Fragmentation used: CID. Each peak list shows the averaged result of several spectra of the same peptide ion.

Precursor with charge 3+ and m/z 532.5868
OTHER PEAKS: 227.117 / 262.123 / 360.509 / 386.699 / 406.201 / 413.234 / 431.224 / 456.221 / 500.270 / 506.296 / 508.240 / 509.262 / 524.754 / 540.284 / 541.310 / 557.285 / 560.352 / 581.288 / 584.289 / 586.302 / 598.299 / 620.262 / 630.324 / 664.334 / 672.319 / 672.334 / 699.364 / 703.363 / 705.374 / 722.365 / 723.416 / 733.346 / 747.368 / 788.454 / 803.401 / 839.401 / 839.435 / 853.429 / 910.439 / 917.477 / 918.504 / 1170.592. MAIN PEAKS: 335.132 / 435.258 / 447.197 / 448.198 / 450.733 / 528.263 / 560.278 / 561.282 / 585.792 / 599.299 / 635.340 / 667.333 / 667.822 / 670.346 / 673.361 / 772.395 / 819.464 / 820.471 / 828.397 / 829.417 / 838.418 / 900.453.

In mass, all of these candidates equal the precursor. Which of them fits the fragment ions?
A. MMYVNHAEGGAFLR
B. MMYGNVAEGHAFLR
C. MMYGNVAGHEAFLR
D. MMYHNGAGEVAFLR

C

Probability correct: 99%
Explained peaks: 829.417 [y7] | 900.453 [y8] | 772.395 [y6] | 635.340 [y5] | 335.132 [internal YGN] | 450.733 [y8²⁺] | 667.333 [y12²⁺] | 435.258 [y3] | 585.792 [y11²⁺] | 406.201 [y7-H2O²⁺] | 557.285 [y10²⁺] | 506.296 [y4] | 586.302 [y11²⁺ isotope] | 500.270 [y9²⁺] | 1170.592 [y11] | 386.699 [y6²⁺]